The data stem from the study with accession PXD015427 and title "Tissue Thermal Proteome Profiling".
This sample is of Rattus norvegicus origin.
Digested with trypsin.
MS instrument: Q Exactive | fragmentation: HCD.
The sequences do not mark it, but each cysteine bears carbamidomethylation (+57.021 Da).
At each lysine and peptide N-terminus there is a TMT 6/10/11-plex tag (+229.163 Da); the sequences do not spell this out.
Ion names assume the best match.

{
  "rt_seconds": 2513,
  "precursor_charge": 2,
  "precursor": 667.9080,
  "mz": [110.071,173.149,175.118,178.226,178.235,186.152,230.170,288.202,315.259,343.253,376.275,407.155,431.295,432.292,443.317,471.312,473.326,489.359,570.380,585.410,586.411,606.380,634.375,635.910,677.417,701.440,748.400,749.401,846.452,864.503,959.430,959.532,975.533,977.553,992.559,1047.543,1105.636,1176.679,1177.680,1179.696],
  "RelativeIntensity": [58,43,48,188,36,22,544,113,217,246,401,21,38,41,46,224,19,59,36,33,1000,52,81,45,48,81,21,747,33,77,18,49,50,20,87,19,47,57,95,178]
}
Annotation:
ion	m/z
y1	376.275
y2	489.359
y3	586.411
y4	701.440
y5	864.503
y6	992.559
b1	343.253
b2	471.312
b3	634.375
b4	749.401
b5	846.452
b6	959.532
y6-NH3	975.533
a1	315.259
a2	443.317
a3	606.380
internal-QYD	407.155
cleaved tag	230.170
Proposed sequence: IQYDPIK (99%)
Mods: only the fixed ones
Formula: C57[13C]8H105N11[15N]2O16
Error: +0.2 ppm
Intensity explained: 77%
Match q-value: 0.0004
Residues whose order the peaks leave open: none